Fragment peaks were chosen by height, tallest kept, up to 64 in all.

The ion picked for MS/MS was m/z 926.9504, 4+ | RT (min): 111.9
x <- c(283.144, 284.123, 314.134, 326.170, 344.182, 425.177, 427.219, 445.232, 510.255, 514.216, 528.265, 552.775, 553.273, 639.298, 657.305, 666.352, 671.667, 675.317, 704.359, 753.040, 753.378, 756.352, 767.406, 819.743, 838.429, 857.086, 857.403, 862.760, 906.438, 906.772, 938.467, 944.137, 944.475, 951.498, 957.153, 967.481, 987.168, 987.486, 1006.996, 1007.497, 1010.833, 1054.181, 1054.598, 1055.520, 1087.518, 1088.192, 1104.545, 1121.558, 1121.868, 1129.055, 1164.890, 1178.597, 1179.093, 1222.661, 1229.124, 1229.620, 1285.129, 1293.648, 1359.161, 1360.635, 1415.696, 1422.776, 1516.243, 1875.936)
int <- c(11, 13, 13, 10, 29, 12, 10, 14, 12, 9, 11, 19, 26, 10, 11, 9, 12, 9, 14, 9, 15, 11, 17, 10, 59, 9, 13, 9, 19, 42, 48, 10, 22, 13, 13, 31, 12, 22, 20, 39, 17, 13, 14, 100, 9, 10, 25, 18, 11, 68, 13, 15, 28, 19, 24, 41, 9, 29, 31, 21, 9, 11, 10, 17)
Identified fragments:
| m/z | ion |
|---|---|
| 553.273 | y5+ |
| 666.352 | y6+ +L |
| 767.406 | y7+ +T |
| 838.429 | y8+ +A |
| 967.481 | y9+ +E |
| 1104.545 | y10+ +H |
| 552.775 | y10++ |
| 1875.936 | y17+ |
| 938.467 | y17++ |
| 1006.996 | y18++ +H |
| 671.667 | y18+++ |
| 1055.520 | y19++ +P |
| 1129.055 | y20++ +F |
| 753.040 | y20+++ |
| 1178.597 | y21++ +V |
| 1229.124 | y22++ +T |
| 819.743 | y22+++ |
| 1293.648 | y23++ +E |
| 862.760 | y23+++ |
| 1359.161 | y24++ +M |
| 906.438 | y24+++ |
| 1415.696 | y25++ +L |
| 944.137 | y25+++ |
| 1010.833 | y27+++ +AE |
| 1087.518 | y29+++ +TE |
| 344.182 | b3+ +TLE |
| 445.232 | b4+ +T |
| 675.317 | b6+ +TE |
| 1285.129 | y23-NH3++ |
| 326.170 | b3-H2O+ |
| 427.219 | b4-H2O+ |
| 528.265 | b5-H2O+ |
| 657.305 | b6-H2O+ |
| 1360.635 | b24-H2O++ |
| 753.378 | y20+++ 13C |
| 906.772 | y24+++ 13C |
| 944.475 | y25+++ 13C |
| 1007.497 | y18++ 13C |
| 1179.093 | y21++ 13C |
| 1229.620 | y22++ 13C |
Peptide: TLETTEAELMETVFPHPTLSEMLHEATLSAYGR, probability 99%
Calculated monoisotopic mass: 3703.7750 Da
Precursor mass error: -0.7 ppm
Matched intensity: 76%
Bond coverage: 18 of 32
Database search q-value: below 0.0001
Protein: Dihydrolipoyl dehydrogenase (Pden_0611, A1AZM9)
Location: 427-459
Observed mass: 3703.772 Da
Residues whose order the peaks leave open: T1-E3, T5-E6, A7-E8, P17-L23, S29-R33

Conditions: This one is from Paracoccus denitrificans SD1. Experimental condition: material: cells. The proteins underwent trypsin digestion. The measurements used Orbitrap Exploris 480 as the mass spectrometer and HCD for fragmentation.